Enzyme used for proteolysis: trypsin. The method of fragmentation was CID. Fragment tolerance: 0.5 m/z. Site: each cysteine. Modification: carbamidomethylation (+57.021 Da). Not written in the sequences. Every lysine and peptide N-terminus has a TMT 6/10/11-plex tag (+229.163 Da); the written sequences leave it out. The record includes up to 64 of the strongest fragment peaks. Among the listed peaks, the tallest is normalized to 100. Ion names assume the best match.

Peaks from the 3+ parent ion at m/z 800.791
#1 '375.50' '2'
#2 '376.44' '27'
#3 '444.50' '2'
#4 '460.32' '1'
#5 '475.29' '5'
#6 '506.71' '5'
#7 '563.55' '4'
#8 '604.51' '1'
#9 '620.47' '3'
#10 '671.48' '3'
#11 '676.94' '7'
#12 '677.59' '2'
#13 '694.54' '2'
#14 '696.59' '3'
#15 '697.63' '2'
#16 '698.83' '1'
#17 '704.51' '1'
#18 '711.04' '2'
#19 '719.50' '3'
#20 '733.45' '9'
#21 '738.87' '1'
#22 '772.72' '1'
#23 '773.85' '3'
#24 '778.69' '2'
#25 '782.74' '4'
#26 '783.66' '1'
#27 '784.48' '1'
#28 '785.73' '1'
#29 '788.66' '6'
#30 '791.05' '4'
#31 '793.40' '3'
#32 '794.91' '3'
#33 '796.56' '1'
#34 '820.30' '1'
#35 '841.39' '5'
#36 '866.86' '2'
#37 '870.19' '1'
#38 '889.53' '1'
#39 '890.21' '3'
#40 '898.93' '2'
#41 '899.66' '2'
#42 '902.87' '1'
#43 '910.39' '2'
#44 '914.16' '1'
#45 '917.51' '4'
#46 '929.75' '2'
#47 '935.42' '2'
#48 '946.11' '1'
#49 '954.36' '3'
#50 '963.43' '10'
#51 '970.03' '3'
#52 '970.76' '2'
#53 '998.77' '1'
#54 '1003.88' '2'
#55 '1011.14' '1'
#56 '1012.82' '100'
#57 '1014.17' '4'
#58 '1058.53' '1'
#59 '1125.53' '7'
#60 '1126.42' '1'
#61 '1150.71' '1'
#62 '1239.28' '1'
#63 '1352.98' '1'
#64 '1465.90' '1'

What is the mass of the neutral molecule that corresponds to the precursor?
A neutral mass of 2399.351 Da follows from (m/z − 1.00728) × 3.

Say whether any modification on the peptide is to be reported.
Modifications to report: none.

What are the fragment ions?
m/z 376.44: y1 +K
m/z 475.29: y2 +V
m/z 719.50: y4 +DE
m/z 671.48: b5
m/z 1012.82: b8 +EVL
m/z 563.55: b9++ +I
m/z 620.47: b10++ +N
m/z 676.94: b11++ +L
m/z 733.45: b12++ +L
m/z 791.05: b13++ +D
m/z 963.43: b16++ +TDE
m/z 917.51: y6-H2O
m/z 890.21: b15-H2O++
m/z 794.91: parent-H2O+++

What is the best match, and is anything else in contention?
  DVGGLEVLINLLDTDEVK (0.99)

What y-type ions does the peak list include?
y1, y2 and y4.